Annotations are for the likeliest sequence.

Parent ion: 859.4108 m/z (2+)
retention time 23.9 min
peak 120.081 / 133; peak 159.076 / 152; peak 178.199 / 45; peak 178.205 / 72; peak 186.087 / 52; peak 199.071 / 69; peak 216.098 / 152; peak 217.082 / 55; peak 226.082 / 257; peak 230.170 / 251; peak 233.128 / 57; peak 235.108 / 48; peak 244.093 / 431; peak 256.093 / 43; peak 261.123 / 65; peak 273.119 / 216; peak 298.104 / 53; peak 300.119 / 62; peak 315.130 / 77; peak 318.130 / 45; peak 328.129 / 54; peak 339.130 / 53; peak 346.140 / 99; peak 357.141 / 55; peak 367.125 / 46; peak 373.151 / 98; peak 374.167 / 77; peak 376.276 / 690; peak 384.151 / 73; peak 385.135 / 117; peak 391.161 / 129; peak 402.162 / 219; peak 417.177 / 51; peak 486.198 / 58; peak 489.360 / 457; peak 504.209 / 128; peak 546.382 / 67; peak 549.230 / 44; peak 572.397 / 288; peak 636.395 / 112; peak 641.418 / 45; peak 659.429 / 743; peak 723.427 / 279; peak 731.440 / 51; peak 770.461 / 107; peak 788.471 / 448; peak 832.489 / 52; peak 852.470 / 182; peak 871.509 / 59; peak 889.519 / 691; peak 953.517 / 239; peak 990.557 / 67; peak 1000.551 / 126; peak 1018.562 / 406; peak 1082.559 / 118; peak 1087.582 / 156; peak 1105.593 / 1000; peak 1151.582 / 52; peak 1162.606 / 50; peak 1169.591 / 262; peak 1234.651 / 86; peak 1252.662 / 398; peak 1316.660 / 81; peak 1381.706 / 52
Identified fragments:
ion	m/z
imm(F)	120.08
b2	159.08
intact tag	230.17
b3-NH3	256.09
b3	273.12
int(SET-H2O)	300.12
int(ANE)	315.13
int(SET)	318.13
int(NEF-H2O)	373.15
a4	374.17
y1	376.28
b4-H2O	384.15
b4-NH3	385.14
int(NEF)	391.16
b4	402.16
y2	489.36
b5	549.23
y3-CH4SO	572.40
y3	636.40
y4-CH4SO	659.43
y4	723.43
y5-CH4SO	788.47
y5	852.47
y6-CH4SO	889.52
y6	953.52
y7-CH4SO	1018.56
y7	1082.56
y8-CH4SO	1105.59
y8-H2O	1151.58
y8	1169.59
y9-CH4SO	1252.66
y9	1316.66
y10-CH4SO	1381.71
Proposed peptides: {"SANEFSETESM[Oxidation]LK[TMT6plex]": "confident, 99%"}
Modifications: oxidation on M11 and a TMT 6/10/11-plex tag on K13; Molecular formula: C69[13C]4H117N16[15N]O28S; Calculated monoisotopic mass: 1716.8079 Da; Matched intensity: 75%; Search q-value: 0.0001; Protein's organism: Mus musculus; Order not shown by the fragments: S1-A2

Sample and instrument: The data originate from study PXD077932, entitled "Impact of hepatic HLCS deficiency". The sample was taken from Mus musculus. The sample: run type: fraction series; material: liver; genotype: Hlcs floxed; time: 24 h fasted; tmt mix: eGFP-injected control and iCre-injected Hlcs liver knockout; fraction: 1. Proteins were subjected to digestion with trypsin. The fragmentation method was HCD, and the measurements were made on Orbitrap Fusion Lumos.